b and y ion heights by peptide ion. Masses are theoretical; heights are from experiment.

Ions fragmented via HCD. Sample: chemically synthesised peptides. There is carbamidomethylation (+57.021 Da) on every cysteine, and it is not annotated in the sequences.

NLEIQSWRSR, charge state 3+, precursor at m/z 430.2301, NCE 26
228.134	60	b(2)
346.185	50	y(5)(2+)
357.177	20	b(3)
410.215	120	y(6)(2+)
466.757	400	y(7)(2+)
531.278	999	y(8)(2+)
587.820	120	y(9)(2+)

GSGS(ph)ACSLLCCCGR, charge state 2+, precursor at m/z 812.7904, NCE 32
175.119	210	y(1)
232.140	120	y(2)
392.171	150	y(3)
552.202	310	y(4)
712.232	919	y(5)
825.316	999	y(6)
938.401	470	y(7)
1025.432	869	y(8)
1185.463	659	y(9)
1256.500	230	y(10)

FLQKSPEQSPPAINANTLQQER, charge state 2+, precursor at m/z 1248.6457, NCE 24
604.345	666	b(5)
1045.531	666	b(9)
1239.637	333	b(11)
1451.760	999	y(13)
1892.946	666	y(17)

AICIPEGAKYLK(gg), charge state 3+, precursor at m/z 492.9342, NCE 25
185.128	260	b(2)
261.156	110	y(1)
345.159	190	b(3)
374.240	20	y(2)
397.232	10	y(6)(2+)
458.243	40	b(4)
510.280	999	y(8)(2+)
537.303	20	y(3)
566.822	190	y(9)(2+)
646.837	160	y(10)(2+)
665.398	20	y(4)
736.435	20	y(5)
793.457	80	y(6)
922.499	40	y(7)
1019.552	549	y(8)

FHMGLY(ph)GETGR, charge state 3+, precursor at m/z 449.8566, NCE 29
175.119	280	y(1)
232.140	330	y(2)
285.135	390	b(2)
333.188	889	y(3)
416.175	190	b(3)
462.231	250	y(4)
473.197	250	b(4)
519.252	999	y(5)
586.281	789	b(5)
762.282	380	y(6)
829.310	50	b(6)
886.332	140	b(7)

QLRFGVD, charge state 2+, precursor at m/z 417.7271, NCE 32
134.045	999	y(1)
233.113	106	y(2)
301.674	85	b(5)(2+)
351.208	213	b(6)(2+)
398.251	64	b(3)
593.304	510	y(5)
602.341	744	b(5)
701.409	170	b(6)
706.388	340	y(6)

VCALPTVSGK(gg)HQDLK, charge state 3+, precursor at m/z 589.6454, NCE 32
147.113	180	y(1)
260.106	290	b(2)
260.197	270	y(2)
331.143	330	b(3)
375.224	30	y(3)
444.228	30	b(4)
503.282	40	y(4)
513.770	50	y(8)(2+)
563.304	70	y(9)(2+)
613.828	70	y(10)(2+)
640.341	110	y(5)
662.354	999	y(11)(2+)
718.896	140	y(12)(2+)
754.415	60	y(13)(2+)
828.428	20	b(8)
834.430	60	y(14)(2+)
882.479	30	y(6)
939.501	120	y(7)
1026.533	290	y(8)
1125.601	110	y(9)
1127.588	30	b(10)
1226.649	60	y(10)
1323.702	170	y(11)

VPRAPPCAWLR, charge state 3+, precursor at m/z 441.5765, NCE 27
175.119	70	y(1)
212.637	30	b(4)(2+)
237.645	20	y(3)(2+)
261.163	210	b(5)(2+)
273.163	10	y(4)(2+)
288.203	90	y(2)
309.690	60	b(6)(2+)
353.230	10	b(3)
389.705	50	b(7)(2+)
401.705	20	y(6)(2+)
424.267	240	b(4)
450.231	40	y(7)(2+)
474.282	290	y(3)
521.319	40	b(5)
545.319	470	y(4)
563.801	70	y(9)(2+)
612.327	999	y(10)(2+)
705.350	190	y(5)
778.403	30	b(7)
802.403	80	y(6)
849.440	30	b(8)

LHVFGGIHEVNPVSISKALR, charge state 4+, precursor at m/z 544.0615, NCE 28
175.119	51	y(1)
244.171	17	y(4)(2+)
251.150	643	b(2)
287.687	68	y(5)(2+)
344.229	51	y(6)(2+)
350.219	186	b(3)
359.240	135	y(3)
387.745	102	y(7)(2+)
401.880	17	b(11)(3+)
431.240	85	b(8)(2+)
483.944	135	y(13)(3+)
485.806	152	y(9)(2+)
487.335	102	y(4)
495.761	102	b(9)(2+)
496.265	102	b(14)(3+)
497.287	34	b(4)
542.827	85	y(10)(2+)
545.296	119	b(10)(2+)
559.653	102	y(16)(3+)
574.367	356	y(5)
592.362	85	y(11)(2+)
602.317	999	b(11)(2+)
608.676	356	y(17)(3+)
611.330	68	b(6)
641.699	745	y(18)(3+)
650.844	34	b(12)(2+)
656.883	135	y(12)(2+)
687.451	102	y(6)
700.378	34	b(13)(2+)
724.414	68	b(7)
725.412	152	y(13)(2+)
743.894	51	b(14)(2+)
774.483	898	y(7)
838.976	68	y(16)(2+)
873.552	51	y(8)
912.510	34	y(17)(2+)
970.604	51	y(9)

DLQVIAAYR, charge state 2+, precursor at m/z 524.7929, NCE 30
175.119	60	y(1)
229.118	290	b(2)
297.174	40	y(5)(2+)
338.182	80	y(2)
357.177	480	b(3)
409.219	180	y(3)
410.737	20	y(7)(2+)
456.245	170	b(4)
480.257	589	y(4)
569.329	20	b(5)
593.341	999	y(5)
692.409	829	y(6)
820.468	410	y(7)

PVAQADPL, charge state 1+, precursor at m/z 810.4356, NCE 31
197.128	370	b(2)
229.155	400	y(2)
268.166	470	b(3)
344.182	120	y(3)
396.224	430	b(4)
467.261	300	b(5)
582.288	999	b(6)